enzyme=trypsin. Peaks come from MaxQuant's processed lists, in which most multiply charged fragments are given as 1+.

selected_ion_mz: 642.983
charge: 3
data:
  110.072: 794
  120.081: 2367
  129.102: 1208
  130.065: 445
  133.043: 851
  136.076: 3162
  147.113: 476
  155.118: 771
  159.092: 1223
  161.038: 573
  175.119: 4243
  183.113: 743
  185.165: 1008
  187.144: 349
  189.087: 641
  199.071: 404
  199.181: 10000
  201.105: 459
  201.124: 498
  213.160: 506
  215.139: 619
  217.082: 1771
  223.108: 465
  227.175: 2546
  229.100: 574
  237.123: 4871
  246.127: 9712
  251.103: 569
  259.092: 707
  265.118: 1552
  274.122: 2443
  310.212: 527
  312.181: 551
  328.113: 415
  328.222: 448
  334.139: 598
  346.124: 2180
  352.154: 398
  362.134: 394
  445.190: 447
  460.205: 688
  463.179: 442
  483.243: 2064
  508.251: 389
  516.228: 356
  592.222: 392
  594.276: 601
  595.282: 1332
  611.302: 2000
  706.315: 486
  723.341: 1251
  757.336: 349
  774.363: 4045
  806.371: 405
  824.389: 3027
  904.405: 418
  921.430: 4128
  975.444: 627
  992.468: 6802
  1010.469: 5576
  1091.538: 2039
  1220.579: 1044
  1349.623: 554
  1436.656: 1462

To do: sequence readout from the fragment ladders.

A precursor at m/z 642.983 with charge 3+ means a neutral mass of 1925.927 Da.

y ladder from the C-terminus, baseline water + proton = 19.018:
y1 175.119: +156.101 = R
y2 312.181: +137.062 = H
y4 483.243: +171.062 = maybe G + N; order not shown
y5 611.302: +128.059 = Q
y6 774.363: +163.061 = Y
y7 921.430: +147.067 = F
y8 992.468: +71.038 = A
y9 1091.538: +99.070 = V
y10 1220.579: +129.041 = E
y11 1349.623: +129.044 = E
y12 1436.656: +87.033 = S
Remainder from the last y ion to MH+: 490.28 = residues not identified by this step

In the b series, reading runs from the N-terminus and begins at a proton (1.007):
b2 227.175: +226.168 = maybe L/I + L/I
b3 328.222: +101.047 = T

The complement of y 1436.656 lies 163.06 from b 328.222: Y

That gives (226.168 Da)TYSEEVAFYQ(171.062 Da)HR; these steps do not settle the rest.

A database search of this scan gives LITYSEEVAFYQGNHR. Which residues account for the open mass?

226.168 Da is LI, whose residues add up to 226.168.
171.062 Da is GN, whose residues add up to 171.064.
The peptide's calculated mass is 1925.927 Da.

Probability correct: 99%
Fragment matches:
H immonium	110.072
F immonium	120.081
Y immonium	136.076
y1	175.119
IT-CO internal	187.144
SE-CO internal	189.087
SE-H2O internal	199.071
a2	199.181
IT internal	215.139
SE internal	217.082
YS-CO internal	223.108
b2	227.175
TY-CO internal	237.123
YS internal	251.103
EE internal	259.092
TY internal	265.118
b3-H2O	310.212
y2	312.181
SEE-H2O internal	328.113
b3	328.222
SEE internal	346.124
SEEV internal	445.190
y4	483.243
y5-NH3	594.276
y5	611.302
y6-NH3	757.336
y6	774.363
y7-NH3	904.405
y7	921.430
y8-NH3	975.444
y8	992.468
y9	1091.538
y10	1220.579
y11	1349.623
y12	1436.656